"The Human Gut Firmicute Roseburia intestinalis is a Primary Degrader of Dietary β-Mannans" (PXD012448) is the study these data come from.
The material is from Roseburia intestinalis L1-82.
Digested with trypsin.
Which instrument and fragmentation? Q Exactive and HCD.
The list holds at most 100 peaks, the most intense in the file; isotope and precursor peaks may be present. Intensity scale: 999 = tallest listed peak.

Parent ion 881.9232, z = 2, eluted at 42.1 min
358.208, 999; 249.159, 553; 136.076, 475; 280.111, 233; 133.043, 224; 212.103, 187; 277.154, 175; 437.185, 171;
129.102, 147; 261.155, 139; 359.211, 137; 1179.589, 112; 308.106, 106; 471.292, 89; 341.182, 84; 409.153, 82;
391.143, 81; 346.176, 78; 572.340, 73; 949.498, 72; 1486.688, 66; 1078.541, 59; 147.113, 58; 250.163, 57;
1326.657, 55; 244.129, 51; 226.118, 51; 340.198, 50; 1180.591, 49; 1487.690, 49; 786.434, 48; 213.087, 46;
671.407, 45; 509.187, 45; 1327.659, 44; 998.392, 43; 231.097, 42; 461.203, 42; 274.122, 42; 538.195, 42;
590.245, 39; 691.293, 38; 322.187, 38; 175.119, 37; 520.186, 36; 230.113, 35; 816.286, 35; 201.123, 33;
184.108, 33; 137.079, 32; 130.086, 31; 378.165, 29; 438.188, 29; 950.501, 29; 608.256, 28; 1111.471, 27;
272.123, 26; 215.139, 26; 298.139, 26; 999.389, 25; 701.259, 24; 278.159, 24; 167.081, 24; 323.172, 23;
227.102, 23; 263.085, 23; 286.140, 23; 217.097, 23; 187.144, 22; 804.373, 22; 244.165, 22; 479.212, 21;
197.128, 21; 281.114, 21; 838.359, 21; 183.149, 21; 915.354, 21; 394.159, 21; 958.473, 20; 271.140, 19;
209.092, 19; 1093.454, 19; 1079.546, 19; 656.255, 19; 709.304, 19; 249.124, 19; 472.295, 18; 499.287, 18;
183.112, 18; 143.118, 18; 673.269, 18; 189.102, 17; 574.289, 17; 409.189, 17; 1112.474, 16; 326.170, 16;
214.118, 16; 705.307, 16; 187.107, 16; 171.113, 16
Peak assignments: y1-18 (129.102) | y1-17 (130.086) | immonium C(cam) (133.043) | immonium Y (136.076) | immonium Y iso1 (137.079) | y1 (147.113) | int(VT-18) (183.112) | int(PN-28) (184.108) | int(TI-28) (187.144) | int(TI-18) (197.128) | int(VT) (201.123) | int(PN) (212.103) | int(TE-18) (213.087) | int(TI) (215.139) | int(TE) (231.097) | y2-17 (244.129) | int(FT) (249.124) | a2 (249.159) | a2 iso1 (250.163) | y2 (261.155) | int(IC(+57.02)) (274.122) | b2 (277.154) | b2 iso1 (278.159) | int(C(+57.02)F-28) (280.111) | int(C(+57.02)F-28) iso1 (281.114) | int(C(+57.02)F) (308.106) | y3-18 (340.198) | y3-17 (341.182) | y3 (358.208) | y3 iso1 (359.211) | int(FTE) (378.165) | int(C(+57.02)FT-18) (391.143) | int(TEY) (394.159) | int(C(+57.02)FT) (409.153) | a3 (409.189) | b3 (437.185) | b3 iso1 (438.188) | y4 (471.292) | y4 iso1 (472.295) | int(YDVT) (479.212) | int(TEYD) (509.187) | int(C(+57.02)FTE) (538.195) | y5 (572.340) | y6 (671.407) | y7 (786.434) | y8 (949.498) | y8 iso1 (950.501) | y9 (1078.541) | y9 iso1 (1079.546) | y10 (1179.589) | y10 iso1 (1180.591) | y11 (1326.657) | y11 iso1 (1327.659) | y12 (1486.688) | y12 iso1 (1487.690)
Likeliest peptide: YIC(+57.02)FTEYDVTIPNK [0.99]
Modifications: carbamidomethylation on C3 | Calculated monoisotopic mass: 1761.8284 Da | Species: Roseburia intestinalis | Neutral mass: 1761.832 Da